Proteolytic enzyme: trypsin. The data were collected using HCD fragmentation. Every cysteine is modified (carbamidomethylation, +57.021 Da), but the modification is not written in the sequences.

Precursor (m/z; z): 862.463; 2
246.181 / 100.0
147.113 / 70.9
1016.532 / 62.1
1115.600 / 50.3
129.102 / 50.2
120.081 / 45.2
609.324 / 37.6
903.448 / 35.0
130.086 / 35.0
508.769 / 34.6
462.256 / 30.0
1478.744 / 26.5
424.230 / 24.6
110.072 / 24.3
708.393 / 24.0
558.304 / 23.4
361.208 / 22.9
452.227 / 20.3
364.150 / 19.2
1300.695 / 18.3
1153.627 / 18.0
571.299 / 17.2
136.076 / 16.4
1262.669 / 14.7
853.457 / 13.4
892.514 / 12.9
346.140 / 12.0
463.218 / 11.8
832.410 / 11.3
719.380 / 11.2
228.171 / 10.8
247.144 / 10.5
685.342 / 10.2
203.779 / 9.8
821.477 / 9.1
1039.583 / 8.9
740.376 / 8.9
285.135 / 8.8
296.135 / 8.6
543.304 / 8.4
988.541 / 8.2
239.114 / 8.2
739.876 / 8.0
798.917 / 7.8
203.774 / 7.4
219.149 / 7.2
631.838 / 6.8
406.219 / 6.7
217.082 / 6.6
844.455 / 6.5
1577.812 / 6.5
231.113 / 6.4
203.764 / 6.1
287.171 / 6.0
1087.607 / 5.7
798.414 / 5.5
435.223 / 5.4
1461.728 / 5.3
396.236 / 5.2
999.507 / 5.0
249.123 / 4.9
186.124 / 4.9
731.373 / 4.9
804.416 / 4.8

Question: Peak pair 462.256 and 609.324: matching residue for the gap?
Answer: A residue mass of 147.068, that of phenylalanine (F), matches the observed gap of 147.068.

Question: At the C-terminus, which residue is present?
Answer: Lysine, K.

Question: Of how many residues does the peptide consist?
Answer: Peptide length = 15 residues.

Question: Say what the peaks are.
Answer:
y1 147.113
y2 246.181
y3 361.208
y4 462.256
y5 609.324
y6 708.393
y7 821.477
y8 892.514
y9 1039.583
y10 1153.627
y11 1300.695
y12++ 719.380
y14++ 798.414
b2 186.124
b3 287.171
b4 424.230
b5 571.299
b6 685.342
b7 832.410
b8 903.448
b8++ 452.227
b9 1016.532
b9++ 508.769
b10 1115.600
b10++ 558.304
b11 1262.669
b11++ 631.838
b13 1478.744
b13++ 739.876
b14 1577.812
y1-H2O 129.102
y1-NH3 130.086
y2-H2O 228.171
b4-H2O 406.219
b9-NH3 999.507
b13-NH3 1461.728
a4 396.236
a5 543.304
a7 804.416
a9 988.541
a10 1087.607
prec-H2O++ 853.457
internal TD 217.082
internal VF-CO 219.149
internal FT-H2O 231.113
internal TH 239.114
internal VF 247.144
internal FT 249.123
internal HF 285.135
internal GTH 296.135
internal FTD-H2O 346.140
internal FTD 364.150
internal VFTD 463.218
immonium H 110.072
immonium F 120.081
b13++ iso1 740.376
y14++ iso1 798.917

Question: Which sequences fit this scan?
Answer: KGTHFNFAIVFTDVK
Confidence: confident

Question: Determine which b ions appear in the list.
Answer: b2, b3, b4, b5, b6, b7, b8, b9, b10, b11, b13 and b14.

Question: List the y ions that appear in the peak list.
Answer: y1, y2, y3, y4, y5, y6, y7, y8, y9, y10, y11, y12 and y14.

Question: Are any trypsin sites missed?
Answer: n = 1; after K1.